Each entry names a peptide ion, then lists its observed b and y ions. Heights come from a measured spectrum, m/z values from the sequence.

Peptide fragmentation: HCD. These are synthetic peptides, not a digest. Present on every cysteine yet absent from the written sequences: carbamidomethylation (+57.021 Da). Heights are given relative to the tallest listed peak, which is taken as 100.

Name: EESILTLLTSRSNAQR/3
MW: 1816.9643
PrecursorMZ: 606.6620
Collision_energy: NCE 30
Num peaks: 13
175.119 2 y1
259.092 6 b2
346.124 3 b3
409.715 2 y7 2+
459.209 1 b4
460.239 8 y8 2+
516.781 16 y9 2+
573.323 24 y10 2+
623.847 78 y11 2+
680.389 100 y12 2+
736.931 12 y13 2+
780.447 43 y14 2+
844.968 3 y15 2+

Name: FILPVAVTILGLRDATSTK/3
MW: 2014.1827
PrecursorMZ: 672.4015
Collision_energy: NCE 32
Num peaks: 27
147.113 14 y1
248.160 8 y2
261.160 100 b2
335.193 7 y3
374.244 10 b3
436.240 6 y4
474.759 2 y9 2+
507.277 9 y5
531.301 4 y10 2+
587.843 4 y11 2+
638.367 15 y12 2+
687.901 16 y13 2+
723.420 60 y14 2+
772.954 24 y15 2+
778.405 5 y7
821.480 97 y16 2+
878.022 26 y17 2+
891.489 4 y8
934.564 2 y18 2+
935.046 2 b18 2+
948.511 24 y9
1061.595 19 y10
1174.679 9 y11
1275.727 16 y12
1374.795 7 y13
1445.832 6 y14
1544.901 2 y15

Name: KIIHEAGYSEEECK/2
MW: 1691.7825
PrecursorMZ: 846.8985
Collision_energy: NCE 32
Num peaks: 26
147.113 17 y1
242.186 10 b2
307.143 86 y2
355.270 36 b3
436.186 29 y3
492.329 45 b4
565.229 28 y4
621.372 28 b5
669.767 80 y11 2+
692.409 18 b6
694.271 12 y5
726.309 54 y12 2+
749.430 10 b7
781.303 36 y6
912.494 29 b8
944.367 11 y7
999.526 11 b9
1001.388 46 y8
1072.425 95 y9
1128.568 15 b10
1201.468 100 y10
1257.611 22 b11
1338.527 99 y11
1386.654 32 b12
1451.611 27 y12
1546.684 11 b13

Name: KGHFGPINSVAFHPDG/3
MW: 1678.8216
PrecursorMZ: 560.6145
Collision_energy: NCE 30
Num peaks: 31
186.124 2 b2
191.066 2 y2
264.140 7 b5 2+
288.119 51 y3
312.666 50 b6 2+
322.145 2 y6 2+
323.183 12 b3
369.208 32 b7 2+
371.680 2 y7 2+
425.178 25 y4
426.230 34 b8 2+
469.746 42 b9 2+
470.251 30 b4
519.280 7 b10 2+
527.273 28 b5
554.799 4 b11 2+
572.246 18 y5
577.285 2 y11 2+
624.325 5 b6
628.333 5 b12 2+
643.283 100 y6
679.330 3 y13 2+
737.409 29 b7
742.352 24 y7
829.384 31 y8
851.452 13 b8
938.484 16 b9
943.427 27 y9
1056.511 2 y10
1108.590 3 b11
1255.658 3 b12

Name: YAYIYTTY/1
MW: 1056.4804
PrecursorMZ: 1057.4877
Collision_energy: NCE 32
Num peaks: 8
182.081 3 y1
235.108 51 b2
283.129 17 y2
384.177 2 y3
398.171 100 b3
511.255 15 b4
547.240 2 y4
674.318 1 b5

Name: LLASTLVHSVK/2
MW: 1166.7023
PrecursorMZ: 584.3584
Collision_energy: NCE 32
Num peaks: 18
147.113 6 y1
227.175 60 b2
246.181 2 y2
298.213 9 b3
333.213 9 y3
385.245 2 b4
392.240 3 y7 2+
435.756 7 y8 2+
470.272 22 y4
471.274 23 y9 2+
527.816 13 y10 2+
569.341 13 y5
682.425 11 y6
783.472 16 y7
835.504 2 b8
870.504 39 y8
941.541 100 y9
1054.625 9 y10

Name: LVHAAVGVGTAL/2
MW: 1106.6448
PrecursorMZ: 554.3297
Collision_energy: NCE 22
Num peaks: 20
132.102 24 y1
203.139 100 y2
304.187 12 y3
350.219 4 b3
361.208 33 y4
374.229 8 b8 2+
402.740 8 b9 2+
421.256 6 b4
453.264 86 b10 2+
460.277 8 y5
488.782 73 b11 2+
492.293 16 b5
517.298 22 y6
591.361 39 b6
616.366 6 y7
648.383 20 b7
747.451 67 b8
804.473 27 b9
905.520 61 b10
976.557 20 b11

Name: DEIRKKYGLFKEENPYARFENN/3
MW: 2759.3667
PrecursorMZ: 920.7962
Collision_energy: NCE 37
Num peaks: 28
133.061 16 y1
245.077 19 b2
247.104 4 y2
340.162 3 y5 2+
495.772 4 b8 2+
505.738 3 y8 2+
514.262 15 b4
552.314 22 b9 2+
625.848 36 b10 2+
642.357 11 b5
679.316 8 y5
689.896 26 b11 2+
750.353 17 y6
754.417 21 b12 2+
770.452 16 b6
818.938 27 b13 2+
829.384 3 y13 2+
875.960 13 b14 2+
913.416 15 y7
914.437 7 y15 2+
933.515 6 b7
990.537 11 b8
1010.469 100 y8
1103.621 15 b9
1124.512 27 y9
1250.689 13 b10
1253.555 19 y10
1382.597 8 y11

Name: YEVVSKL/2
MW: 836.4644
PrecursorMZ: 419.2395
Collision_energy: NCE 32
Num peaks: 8
132.102 15 y1
260.197 53 y2
293.113 100 b2
347.229 93 y3
392.182 14 b3
446.297 42 y4
545.366 62 y5
674.408 24 y6